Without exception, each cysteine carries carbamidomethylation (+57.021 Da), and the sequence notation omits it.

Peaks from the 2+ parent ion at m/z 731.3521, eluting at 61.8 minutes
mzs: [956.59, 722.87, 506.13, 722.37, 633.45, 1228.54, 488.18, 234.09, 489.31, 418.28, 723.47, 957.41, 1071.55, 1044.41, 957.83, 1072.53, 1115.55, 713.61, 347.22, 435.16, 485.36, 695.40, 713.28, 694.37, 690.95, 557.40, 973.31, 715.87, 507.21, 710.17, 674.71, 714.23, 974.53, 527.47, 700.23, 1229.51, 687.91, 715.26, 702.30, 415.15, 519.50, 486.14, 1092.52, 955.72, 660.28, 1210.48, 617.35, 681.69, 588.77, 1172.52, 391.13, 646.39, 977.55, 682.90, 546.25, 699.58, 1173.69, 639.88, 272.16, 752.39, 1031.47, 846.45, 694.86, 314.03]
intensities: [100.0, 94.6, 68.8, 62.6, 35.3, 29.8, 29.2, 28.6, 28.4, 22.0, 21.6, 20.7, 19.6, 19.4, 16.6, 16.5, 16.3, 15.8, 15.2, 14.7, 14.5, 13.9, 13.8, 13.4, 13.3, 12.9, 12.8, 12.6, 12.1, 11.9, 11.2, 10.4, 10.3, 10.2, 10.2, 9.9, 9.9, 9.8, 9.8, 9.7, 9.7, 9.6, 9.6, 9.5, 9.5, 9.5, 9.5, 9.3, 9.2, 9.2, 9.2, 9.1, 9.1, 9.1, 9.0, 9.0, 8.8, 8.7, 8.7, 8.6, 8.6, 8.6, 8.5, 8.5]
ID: SSDTDPEQLAAISK - very high, 99%
Mods: none
Theoretical neutral mass: 1460.6995 Da
Mass error: -6.7 ppm
Matched intensity: 50%
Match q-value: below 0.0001
Source protein: Protein kinase domain-containing protein (AB1Y20_012320, A0AB34IN72)
Stretches of unproven order: S2-D3, P6-L9, S13-K14
Fragment annotation: 234.09 -> y2, 272.16 -> b3-H2O, 347.22 -> y3, 391.13 -> b4, 418.28 -> y4, 488.18 -> b5-H2O, 489.31 -> y5, 506.13 -> b5, 507.21 -> b5 isotope, 687.91 -> y13++, 722.37 -> parent-H2O++, 956.59 -> y9, 957.41 -> y9 isotope, 973.31 -> b9, 1044.41 -> b10, 1071.55 -> y10, 1072.53 -> y10 isotope, 1115.55 -> b11, 1172.52 -> y11, 1210.48 -> b12-H2O, 1228.54 -> b12, 1229.51 -> b12 isotope

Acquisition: The sample under study is from Prymnesium parvum. Peptides were produced with trypsin as the protease. The peptide ions were fragmented by CID; the mass spectrometer was Orbitrap Fusion. Fragments were measured at unit resolution, so match them within 0.5 m/z.